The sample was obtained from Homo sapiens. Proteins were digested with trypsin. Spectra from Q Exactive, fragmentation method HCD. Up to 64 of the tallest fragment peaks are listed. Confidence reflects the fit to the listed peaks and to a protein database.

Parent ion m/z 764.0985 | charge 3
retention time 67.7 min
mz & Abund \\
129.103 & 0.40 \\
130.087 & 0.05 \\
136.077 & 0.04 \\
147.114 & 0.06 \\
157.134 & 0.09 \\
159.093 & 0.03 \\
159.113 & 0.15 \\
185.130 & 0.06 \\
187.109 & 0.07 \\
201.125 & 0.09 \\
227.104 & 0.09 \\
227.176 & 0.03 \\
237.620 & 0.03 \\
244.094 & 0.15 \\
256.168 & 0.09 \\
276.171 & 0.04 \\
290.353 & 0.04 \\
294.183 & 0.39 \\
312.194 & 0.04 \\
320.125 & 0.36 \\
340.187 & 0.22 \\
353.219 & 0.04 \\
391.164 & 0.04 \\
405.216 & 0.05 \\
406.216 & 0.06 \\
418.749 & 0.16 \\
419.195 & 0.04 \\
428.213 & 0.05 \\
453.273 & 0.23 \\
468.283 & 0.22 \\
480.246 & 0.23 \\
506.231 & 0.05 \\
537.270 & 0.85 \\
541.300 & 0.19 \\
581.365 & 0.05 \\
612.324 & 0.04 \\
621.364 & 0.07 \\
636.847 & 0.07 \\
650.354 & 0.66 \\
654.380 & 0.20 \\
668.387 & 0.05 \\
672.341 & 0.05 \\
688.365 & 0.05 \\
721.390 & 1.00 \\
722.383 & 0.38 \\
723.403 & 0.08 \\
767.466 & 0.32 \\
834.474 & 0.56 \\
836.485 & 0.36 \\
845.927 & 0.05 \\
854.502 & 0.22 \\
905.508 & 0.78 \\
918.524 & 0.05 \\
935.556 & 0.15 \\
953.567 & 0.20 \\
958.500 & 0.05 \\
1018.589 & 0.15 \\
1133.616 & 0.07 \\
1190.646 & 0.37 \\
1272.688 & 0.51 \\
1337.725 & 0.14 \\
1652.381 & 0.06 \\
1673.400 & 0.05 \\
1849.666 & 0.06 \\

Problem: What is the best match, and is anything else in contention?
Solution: SVKPQ[+0.9840]ILSVFGDIALAIGGEFK, 95%

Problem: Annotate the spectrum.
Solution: y7 at 721.390, y5 at 537.270, y9 at 905.508, y6 at 650.354, y8 at 834.474, b12 at 1272.688, y1-H2O at 129.103, y2 at 294.183, y12 at 1190.646, internal FGD at 320.125, b8-H2O at 836.485, b7 at 767.466, internal PQ[+0.9840]IL at 453.273, y4 at 480.246, b9-H2O++ at 468.283, internal PQ[+0.9840]I at 340.187, b8 at 854.502, b6 at 654.380, b9 at 953.567, b5 at 541.300, b8-H2O++ at 418.749, b9-H2O at 935.556, y10 at 1018.589, a2 at 159.113, internal GGE at 244.094, y13 at 1337.725, internal ALA at 256.168, internal LS at 201.125, internal PQ[+0.9840] at 227.104, internal IA-CO at 157.134, b12++ at 636.847, b2 at 187.109, y11 at 1133.616, internal IA at 185.130, y1 at 147.114, y3-H2O at 405.216, y1-NH3 at 130.087, internal GGEF at 391.164, y2-H2O at 276.171, internal VFGD at 419.195, internal IL at 227.176